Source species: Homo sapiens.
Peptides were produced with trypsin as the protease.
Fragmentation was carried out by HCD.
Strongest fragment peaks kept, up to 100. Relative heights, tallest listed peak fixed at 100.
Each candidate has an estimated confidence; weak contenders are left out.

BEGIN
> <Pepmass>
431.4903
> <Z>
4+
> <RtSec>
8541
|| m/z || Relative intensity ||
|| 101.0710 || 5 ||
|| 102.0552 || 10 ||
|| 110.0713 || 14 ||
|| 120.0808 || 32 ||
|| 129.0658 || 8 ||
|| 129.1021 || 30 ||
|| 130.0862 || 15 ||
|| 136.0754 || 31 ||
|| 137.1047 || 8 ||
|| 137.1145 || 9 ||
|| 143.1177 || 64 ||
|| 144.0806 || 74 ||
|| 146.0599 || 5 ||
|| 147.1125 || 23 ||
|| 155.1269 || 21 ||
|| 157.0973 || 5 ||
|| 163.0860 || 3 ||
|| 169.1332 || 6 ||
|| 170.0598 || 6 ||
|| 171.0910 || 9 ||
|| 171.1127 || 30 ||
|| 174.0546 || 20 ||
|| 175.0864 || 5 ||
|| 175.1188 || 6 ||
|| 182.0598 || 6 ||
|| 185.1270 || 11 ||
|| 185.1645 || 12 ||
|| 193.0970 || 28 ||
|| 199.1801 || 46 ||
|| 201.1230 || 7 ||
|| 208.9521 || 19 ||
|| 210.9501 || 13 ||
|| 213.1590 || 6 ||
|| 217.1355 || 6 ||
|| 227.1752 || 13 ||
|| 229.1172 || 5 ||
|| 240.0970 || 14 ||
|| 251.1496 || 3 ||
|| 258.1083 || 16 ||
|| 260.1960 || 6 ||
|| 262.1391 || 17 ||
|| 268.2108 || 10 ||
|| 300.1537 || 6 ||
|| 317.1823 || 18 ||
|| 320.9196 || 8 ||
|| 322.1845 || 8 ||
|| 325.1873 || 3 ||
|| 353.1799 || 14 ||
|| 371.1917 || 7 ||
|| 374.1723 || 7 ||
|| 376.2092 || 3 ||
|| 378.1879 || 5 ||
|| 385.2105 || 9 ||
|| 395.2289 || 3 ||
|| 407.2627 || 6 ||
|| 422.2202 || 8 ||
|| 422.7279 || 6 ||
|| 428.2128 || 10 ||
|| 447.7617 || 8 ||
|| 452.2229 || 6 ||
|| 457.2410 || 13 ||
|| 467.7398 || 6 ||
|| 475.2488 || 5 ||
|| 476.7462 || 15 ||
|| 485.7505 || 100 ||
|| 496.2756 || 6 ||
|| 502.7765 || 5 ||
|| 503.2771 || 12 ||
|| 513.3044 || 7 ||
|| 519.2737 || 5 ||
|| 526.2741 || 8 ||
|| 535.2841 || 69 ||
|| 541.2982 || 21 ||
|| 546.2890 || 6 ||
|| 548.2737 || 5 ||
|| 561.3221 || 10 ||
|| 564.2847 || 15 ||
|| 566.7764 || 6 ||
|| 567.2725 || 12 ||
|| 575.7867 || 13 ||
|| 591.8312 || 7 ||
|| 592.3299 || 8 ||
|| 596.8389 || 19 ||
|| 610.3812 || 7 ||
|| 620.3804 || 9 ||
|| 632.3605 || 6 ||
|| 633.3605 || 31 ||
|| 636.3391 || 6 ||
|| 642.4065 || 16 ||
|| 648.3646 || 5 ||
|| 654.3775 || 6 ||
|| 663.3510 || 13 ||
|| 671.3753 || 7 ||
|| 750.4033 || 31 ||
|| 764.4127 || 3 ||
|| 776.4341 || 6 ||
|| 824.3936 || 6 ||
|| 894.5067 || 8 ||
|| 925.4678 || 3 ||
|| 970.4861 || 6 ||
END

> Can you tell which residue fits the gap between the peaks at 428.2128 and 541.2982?
That is a gap of 113.0854, so it matches leucine or isoleucine (L/I) (residue mass 113.0841).

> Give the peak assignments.
y1 147.1125 | y2 262.1391 | y4 519.2737 | y5 632.3605 | y6 2+ 385.2105 | y8 2+ 457.2410 | y9 970.4861 | y9 2+ 485.7505 | y10 2+ 535.2841 | y11 2+ 591.8312 | y12 2+ 648.3646 | b2 171.1127 | b3 300.1537 | b4 428.2128 | b5 541.2982 | b6 654.3775 | b11 2+ 546.2890 | b15 3+ 526.2741 | y1-H2O 129.1021 | y1-NH3 130.0862 | y6-H2O 2+ 376.2092 | y9-H2O 2+ 476.7462 | a2 143.1177 | a5 513.3044 | internal LEQ-H2O 353.1799 | internal LEQ 371.1917 | Imm-Q 101.0710 | Imm-E 102.0552 | Imm-H 110.0713 | y11 2+ M+1 592.3299

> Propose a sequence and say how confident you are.
GLEQLLVGGSHLKEN(+0.98)K (confidence 0.99)

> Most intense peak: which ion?
At m/z 485.7505: y9 2+, corresponding to the last 9 residues (GGSHLKENK), charge 2+.

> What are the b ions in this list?
b2, b3, b4, b5, b6, b11 and b15.

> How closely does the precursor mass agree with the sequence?
Calculated m/z: 431.4901; error: +0.5 ppm.